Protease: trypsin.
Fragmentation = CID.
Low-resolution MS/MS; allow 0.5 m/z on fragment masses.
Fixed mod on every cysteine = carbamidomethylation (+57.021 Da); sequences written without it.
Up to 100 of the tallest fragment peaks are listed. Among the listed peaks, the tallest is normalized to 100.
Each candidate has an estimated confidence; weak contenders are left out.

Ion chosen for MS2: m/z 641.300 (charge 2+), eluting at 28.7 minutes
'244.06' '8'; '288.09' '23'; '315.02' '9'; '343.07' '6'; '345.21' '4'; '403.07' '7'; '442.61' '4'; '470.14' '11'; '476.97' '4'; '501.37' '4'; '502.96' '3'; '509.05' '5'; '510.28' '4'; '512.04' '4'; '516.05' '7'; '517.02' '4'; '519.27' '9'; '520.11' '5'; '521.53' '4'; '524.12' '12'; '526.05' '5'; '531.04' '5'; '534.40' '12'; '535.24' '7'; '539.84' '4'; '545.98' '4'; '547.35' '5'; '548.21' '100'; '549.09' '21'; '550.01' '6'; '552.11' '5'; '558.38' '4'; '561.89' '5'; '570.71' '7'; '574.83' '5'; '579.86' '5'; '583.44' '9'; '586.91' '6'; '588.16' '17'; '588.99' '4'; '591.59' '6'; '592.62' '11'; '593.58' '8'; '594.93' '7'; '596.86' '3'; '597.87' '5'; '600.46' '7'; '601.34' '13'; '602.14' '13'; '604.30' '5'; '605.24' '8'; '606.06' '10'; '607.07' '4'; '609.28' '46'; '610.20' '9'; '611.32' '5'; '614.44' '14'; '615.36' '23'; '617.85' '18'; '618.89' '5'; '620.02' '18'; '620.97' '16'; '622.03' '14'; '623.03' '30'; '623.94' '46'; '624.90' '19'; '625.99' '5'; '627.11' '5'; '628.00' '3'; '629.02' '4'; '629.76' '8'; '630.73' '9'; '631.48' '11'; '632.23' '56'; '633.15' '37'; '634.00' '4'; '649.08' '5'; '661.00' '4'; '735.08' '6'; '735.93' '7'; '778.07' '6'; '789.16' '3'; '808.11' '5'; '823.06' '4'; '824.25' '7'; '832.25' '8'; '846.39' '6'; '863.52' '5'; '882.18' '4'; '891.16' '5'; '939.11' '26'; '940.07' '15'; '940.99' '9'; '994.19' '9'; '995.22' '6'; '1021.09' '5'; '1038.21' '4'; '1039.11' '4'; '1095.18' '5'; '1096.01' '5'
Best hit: SVGVGM(ox)NAM(ox)DLR, probability 99%
Mods: oxidation on M6 and oxidation on M9 | Elemental formula: C50H88N16O19S2 | Share of listed intensity explained: 29% | Neutral mass: 1280.585 Da | Residues the ladder does not order: S1-V2, A8-M9, L11-R12
Interpreted peaks: 288.09 is y2, 403.07 is y3, 735.08 is y6, 882.18 is y7, 939.11 is y8, 470.14 is y8++, 1038.21 is y9, 1095.18 is y10, 548.21 is y10++, 244.06 is b3, 343.07 is b4, 661.00 is b7, 994.19 is b10, 315.02 is a4, 632.23 is precursor-H2O++, 940.07 is y8 M+1, 995.22 is b10 M+1